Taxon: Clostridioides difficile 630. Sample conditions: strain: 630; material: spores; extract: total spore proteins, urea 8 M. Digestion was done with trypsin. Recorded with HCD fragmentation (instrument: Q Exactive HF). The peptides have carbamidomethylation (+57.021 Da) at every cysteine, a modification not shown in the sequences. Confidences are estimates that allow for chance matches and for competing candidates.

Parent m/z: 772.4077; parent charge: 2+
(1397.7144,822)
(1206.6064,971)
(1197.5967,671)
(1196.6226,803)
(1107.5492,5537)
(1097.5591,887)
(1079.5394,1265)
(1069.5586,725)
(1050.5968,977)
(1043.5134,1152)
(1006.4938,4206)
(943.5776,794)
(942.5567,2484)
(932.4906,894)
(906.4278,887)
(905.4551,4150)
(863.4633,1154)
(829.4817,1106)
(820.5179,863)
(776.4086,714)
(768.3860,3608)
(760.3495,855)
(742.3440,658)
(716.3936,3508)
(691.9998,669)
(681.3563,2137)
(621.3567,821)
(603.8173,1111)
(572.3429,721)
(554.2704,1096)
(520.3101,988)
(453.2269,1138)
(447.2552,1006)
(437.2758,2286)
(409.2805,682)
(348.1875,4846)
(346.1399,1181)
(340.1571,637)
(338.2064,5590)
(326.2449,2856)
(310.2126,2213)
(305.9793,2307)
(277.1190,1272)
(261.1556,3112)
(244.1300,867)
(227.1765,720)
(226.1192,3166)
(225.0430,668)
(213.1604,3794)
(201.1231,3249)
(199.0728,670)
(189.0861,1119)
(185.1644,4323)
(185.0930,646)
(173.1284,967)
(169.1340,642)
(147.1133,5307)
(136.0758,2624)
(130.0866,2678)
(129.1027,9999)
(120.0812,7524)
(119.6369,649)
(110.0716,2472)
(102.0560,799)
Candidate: [-17.0265]-QIIVTTHSSFVSNK [99%]
PTMs: cyclisation to pyroglutamate on the N-terminus
Calculated monoisotopic mass: 1542.8042 Da
Error: -2.2 ppm
Share of listed intensity explained: 74%
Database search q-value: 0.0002
Protein: DNA recombination protein Tn1549-like,CTn5-Orf24 (CD630_18650, Q187H6)
Position in protein: 316-329
Protein's organism: Clostridioides difficile
Neutral mass: 1542.801 Da
Residues whose order the peaks leave open: Q1-I3, S9-F10
What each peak is:
- 110.0716: immonium H
- 120.0812: immonium F
- 129.1027: y1-H2O
- 130.0866: y1-NH3
- 147.1133: y1
- 173.1284: internal-VT-CO
- 185.1644: internal-IV-CO
- 201.1231: internal-VT
- 213.1604: internal-IV
- 227.1765: internal-II
- 244.1300: y2-NH3
- 261.1556: y2
- 310.2126: a3
- 326.2449: internal-IIV
- 338.2064: b3
- 348.1875: y3
- 409.2805: a4
- 437.2758: b4
- 447.2552: y4
- 453.2269: y8²⁺
- 520.3101: b5-H2O
- 554.2704: y10²⁺
- 603.8173: y11²⁺
- 621.3567: b6-H2O
- 681.3563: y6
- 768.3860: y7
- 863.4633: b8
- 905.4551: y8
- 932.4906: b9-H2O
- 1006.4938: y9
- 1079.5394: b10-H2O
- 1097.5591: b10
- 1107.5492: y10
- 1196.6226: b11
- 1206.6064: y11
- 1397.7144: b13